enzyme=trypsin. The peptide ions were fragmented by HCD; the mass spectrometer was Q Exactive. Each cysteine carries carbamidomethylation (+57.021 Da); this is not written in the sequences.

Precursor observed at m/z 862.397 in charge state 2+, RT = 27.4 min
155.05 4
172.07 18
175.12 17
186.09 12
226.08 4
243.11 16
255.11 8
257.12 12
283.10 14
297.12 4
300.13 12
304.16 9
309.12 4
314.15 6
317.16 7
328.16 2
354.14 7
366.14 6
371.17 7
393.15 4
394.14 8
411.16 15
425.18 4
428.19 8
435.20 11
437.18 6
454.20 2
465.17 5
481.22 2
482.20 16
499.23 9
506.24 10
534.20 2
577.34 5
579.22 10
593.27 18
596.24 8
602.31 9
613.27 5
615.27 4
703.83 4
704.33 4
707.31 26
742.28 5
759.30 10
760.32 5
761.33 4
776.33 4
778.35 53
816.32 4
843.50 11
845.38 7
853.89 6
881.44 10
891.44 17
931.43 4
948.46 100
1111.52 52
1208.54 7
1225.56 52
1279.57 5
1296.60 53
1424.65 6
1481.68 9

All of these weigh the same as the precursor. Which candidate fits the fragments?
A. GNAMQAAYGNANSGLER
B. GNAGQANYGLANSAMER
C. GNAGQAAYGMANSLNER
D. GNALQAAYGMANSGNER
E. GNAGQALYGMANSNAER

B: GNAGQANYGLANSAMER. Matched b and y ions: 5 for A, 21 for B, 11 for C, 5 for D and 11 for E.

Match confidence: 0.99
Annotated peaks:
y1: 175.12
y2: 304.16
y3: 435.20
y4: 506.24
y5: 593.27
y6: 707.31
y7: 778.35
y8: 891.44
y9: 948.46
y10: 1111.52
y11: 1225.56
y12: 1296.60
y13: 1424.65
y14: 1481.68
b2: 172.07
b3: 243.11
b4: 300.13
b5: 428.19
b6: 499.23
b7: 613.27
b8: 776.33
y9-NH3: 931.43
y11-NH3: 1208.54
y12-NH3: 1279.57
y13-H2O^2: 703.83
b2-NH3: 155.05
b3-NH3: 226.08
b4-NH3: 283.10
b5-NH3: 411.16
b6-H2O: 481.22
b6-NH3: 482.20
b7-NH3: 596.24
b8-NH3: 759.30
b9-NH3: 816.32
parent-NH3^2: 853.89
int. NA: 186.09
int. AGQ: 257.12
int. QAN: 314.15
int. AGQA: 328.16
int. NAGQ: 371.17
y13-H2O^2+i: 704.33